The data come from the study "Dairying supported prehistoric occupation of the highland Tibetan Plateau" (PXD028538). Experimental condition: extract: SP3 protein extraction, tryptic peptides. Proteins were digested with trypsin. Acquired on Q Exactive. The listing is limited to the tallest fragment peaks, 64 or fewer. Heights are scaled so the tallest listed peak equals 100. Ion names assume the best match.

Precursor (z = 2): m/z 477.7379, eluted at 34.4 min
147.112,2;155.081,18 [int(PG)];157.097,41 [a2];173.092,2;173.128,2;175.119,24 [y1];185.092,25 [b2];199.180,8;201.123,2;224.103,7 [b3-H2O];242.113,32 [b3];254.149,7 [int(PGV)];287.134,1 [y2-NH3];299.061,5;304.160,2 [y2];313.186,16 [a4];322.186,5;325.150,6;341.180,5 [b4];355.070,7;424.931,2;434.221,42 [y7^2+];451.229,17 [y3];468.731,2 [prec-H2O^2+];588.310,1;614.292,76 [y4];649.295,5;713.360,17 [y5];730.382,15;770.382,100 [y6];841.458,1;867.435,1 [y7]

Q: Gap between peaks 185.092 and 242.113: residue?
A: The difference is 57.021, which corresponds to glycine (G), residue mass 57.021.

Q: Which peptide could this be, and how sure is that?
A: SPGVYFER
How sure: 0.99

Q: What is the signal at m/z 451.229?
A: The annotation at m/z 451.229 is y3, which stands for the last 3 residues (FER), charge 1+.

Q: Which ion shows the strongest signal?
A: Identity of m/z 770.382: y6 - the last 6 residues (GVYFER), charge 1+.

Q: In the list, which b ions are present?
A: b2, b3 and b4.

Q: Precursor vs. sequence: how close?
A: The calculated m/z equals 477.7376; accordingly, the error equals +0.6 ppm.